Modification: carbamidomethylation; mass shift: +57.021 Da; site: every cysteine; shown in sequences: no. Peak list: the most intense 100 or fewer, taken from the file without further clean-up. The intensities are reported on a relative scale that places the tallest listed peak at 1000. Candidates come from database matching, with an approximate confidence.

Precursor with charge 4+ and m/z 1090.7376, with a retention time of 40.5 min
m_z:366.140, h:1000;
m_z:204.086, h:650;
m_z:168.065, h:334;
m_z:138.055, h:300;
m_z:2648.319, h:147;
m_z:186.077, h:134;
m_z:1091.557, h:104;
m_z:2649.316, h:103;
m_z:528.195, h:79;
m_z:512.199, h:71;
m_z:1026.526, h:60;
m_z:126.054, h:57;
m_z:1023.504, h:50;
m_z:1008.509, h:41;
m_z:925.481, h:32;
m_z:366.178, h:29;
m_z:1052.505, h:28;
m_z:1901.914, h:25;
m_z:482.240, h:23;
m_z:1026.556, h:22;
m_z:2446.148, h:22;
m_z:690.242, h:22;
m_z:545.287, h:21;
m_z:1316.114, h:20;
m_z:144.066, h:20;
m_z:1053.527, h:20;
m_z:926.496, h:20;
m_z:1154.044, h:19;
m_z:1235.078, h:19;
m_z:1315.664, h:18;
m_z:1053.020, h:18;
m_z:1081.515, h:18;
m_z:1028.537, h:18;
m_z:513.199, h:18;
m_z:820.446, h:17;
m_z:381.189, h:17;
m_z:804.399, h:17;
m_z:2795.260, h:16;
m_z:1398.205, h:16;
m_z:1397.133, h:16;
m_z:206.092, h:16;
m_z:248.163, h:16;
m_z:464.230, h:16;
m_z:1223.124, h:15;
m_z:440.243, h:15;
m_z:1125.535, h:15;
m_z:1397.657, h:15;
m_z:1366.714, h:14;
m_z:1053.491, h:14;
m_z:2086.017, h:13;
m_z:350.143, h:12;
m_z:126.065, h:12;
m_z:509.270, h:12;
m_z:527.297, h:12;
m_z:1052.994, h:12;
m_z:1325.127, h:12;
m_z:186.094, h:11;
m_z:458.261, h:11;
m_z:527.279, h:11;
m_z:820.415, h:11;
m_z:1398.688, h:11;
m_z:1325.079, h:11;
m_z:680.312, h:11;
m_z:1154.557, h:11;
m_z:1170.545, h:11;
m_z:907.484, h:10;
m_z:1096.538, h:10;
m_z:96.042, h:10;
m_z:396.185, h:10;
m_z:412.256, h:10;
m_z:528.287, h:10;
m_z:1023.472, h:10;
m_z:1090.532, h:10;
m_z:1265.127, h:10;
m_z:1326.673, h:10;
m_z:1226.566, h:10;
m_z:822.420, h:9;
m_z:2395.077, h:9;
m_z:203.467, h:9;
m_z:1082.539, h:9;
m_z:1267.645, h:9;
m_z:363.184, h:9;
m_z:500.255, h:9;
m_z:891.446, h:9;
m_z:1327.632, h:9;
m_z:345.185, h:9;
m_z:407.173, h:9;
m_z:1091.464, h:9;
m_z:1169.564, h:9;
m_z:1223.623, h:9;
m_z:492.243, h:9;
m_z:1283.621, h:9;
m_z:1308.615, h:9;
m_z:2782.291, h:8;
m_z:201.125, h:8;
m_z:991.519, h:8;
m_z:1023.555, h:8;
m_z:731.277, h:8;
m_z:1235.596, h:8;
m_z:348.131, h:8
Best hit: SLGSLSPPWTPGSVCVPFVNDTK carrying about 1915 Da of N-glycan of unsettled composition, 90%
Assigned peaks:
m/z 138.055: ox HexNAc fragment
m/z 144.066: ox HexNAc fragment
m/z 168.065: ox HexNAc-2H2O
m/z 186.077: ox HexNAc-H2O
m/z 201.125: int(SL)
m/z 204.086: ox HexNAc
m/z 248.163: y2+
m/z 366.140: ox HexHexNAc
m/z 440.243: b5-H2O+
m/z 458.261: b5+
m/z 482.240: int(PPWT)
m/z 512.199: ox HexHexNAcFuc
m/z 513.199: ox HexHexNAcFuc isotope
m/z 527.279: b6-H2O+
m/z 528.195: ox Hex2HexNAc
m/z 545.287: b6+
m/z 820.415: y7+
m/z 907.484: b9-H2O+
m/z 925.481: b9+
m/z 1008.509: b10-H2O+
m/z 1026.526: b10+
m/z 1223.124: Y0++
m/z 1223.623: Y0++ isotope
m/z 1366.714: b14+
m/z 1397.657: Y1+Fuc++
m/z 2648.319: Y1+
m/z 2649.316: Y1+ isotope

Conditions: The sample is from Schistosoma haematobium. Recorded for this sample: run type: fraction series; strain: Egyptian strain; extract: OFFGEL fraction, trypsin digest; fraction: 9. For digestion, trypsin was used. Run on TripleTOF 5600.